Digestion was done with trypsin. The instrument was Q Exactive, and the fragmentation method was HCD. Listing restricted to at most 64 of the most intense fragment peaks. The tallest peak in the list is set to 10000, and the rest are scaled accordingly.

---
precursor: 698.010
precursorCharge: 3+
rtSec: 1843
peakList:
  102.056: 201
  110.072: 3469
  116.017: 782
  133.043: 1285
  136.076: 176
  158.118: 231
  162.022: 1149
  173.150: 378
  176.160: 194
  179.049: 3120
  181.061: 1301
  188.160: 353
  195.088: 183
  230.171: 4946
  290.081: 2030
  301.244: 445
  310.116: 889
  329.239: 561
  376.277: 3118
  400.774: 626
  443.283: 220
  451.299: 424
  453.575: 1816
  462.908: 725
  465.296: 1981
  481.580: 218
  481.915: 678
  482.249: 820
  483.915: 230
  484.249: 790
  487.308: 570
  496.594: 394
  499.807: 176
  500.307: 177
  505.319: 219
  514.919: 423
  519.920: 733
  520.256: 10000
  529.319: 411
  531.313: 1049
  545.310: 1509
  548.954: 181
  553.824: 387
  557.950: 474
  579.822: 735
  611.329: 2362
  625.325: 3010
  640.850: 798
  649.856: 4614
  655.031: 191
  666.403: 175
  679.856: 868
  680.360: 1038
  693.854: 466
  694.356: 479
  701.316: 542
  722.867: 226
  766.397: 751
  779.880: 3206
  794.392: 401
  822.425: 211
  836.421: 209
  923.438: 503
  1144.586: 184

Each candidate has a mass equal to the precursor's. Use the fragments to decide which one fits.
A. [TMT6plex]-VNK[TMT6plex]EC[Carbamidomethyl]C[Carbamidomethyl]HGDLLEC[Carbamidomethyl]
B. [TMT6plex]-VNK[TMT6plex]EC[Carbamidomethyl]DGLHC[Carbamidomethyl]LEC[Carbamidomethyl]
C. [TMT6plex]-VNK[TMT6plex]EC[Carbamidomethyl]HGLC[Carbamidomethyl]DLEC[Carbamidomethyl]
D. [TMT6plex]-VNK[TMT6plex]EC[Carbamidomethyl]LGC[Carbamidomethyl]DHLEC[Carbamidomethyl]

Choose A, [TMT6plex]-VNK[TMT6plex]EC[Carbamidomethyl]C[Carbamidomethyl]HGDLLEC[Carbamidomethyl]. Compare the matched b and y ions: 10 for A, 7 for B, 7 for C and 7 for D.

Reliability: 99%
Fragment annotation:
- 102.056: imm(E)
- 110.072: imm(H)
- 133.043: imm(C(cam))
- 179.049: y1
- 230.171: cleaved tag
- 290.081: y2-H2O
- 301.244: a1
- 310.116: int(HGD)
- 329.239: b1
- 400.774: b3 2+
- 443.283: b2
- 465.296: b4 2+
- 545.310: b5 2+
- 625.325: b6 2+
- 693.854: b7 2+
- 694.356: b7 2+ iso1
- 779.880: b9 2+
- 836.421: b10 2+